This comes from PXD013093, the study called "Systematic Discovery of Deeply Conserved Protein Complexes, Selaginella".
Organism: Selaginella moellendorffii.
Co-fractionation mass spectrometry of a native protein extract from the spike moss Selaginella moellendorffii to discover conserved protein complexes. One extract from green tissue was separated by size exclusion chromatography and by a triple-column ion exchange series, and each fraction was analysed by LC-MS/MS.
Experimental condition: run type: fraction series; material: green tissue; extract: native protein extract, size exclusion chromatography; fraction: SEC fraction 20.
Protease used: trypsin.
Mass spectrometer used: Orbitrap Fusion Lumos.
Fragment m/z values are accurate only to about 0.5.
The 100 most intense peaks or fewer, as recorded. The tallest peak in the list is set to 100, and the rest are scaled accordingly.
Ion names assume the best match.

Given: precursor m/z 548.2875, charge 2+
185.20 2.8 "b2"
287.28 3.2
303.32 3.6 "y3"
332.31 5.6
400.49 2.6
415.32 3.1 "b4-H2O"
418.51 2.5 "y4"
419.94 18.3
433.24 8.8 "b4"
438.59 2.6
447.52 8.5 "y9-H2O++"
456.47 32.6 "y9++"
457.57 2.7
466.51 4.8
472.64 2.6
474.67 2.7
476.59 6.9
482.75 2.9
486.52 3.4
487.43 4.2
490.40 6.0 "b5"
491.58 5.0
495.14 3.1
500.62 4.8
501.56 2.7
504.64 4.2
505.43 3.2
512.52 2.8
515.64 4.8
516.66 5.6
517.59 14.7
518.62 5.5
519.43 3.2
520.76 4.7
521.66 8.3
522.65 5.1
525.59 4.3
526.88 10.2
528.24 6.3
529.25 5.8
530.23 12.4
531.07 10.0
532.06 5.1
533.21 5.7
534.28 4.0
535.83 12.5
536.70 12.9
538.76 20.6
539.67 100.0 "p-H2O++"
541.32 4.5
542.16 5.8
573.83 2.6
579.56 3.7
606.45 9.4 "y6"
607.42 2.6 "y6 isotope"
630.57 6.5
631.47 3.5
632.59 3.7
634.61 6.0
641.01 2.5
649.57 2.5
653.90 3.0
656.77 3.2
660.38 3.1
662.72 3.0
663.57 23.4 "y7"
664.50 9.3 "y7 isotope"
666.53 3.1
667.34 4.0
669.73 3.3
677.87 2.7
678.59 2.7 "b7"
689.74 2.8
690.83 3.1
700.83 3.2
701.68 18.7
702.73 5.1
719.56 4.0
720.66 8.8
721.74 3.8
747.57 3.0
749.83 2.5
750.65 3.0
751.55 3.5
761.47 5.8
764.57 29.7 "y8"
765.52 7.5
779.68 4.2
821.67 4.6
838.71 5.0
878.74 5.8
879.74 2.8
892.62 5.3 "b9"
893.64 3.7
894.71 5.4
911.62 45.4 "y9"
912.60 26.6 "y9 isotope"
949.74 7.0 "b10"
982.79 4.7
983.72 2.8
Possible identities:
* IAFTGSTDVGK: 0.99
Mods: none
Elemental formula: C48H78N12O17
Matched intensity: 43%
Bonds covered: 8 of 10
Measured neutral mass: 1094.560 Da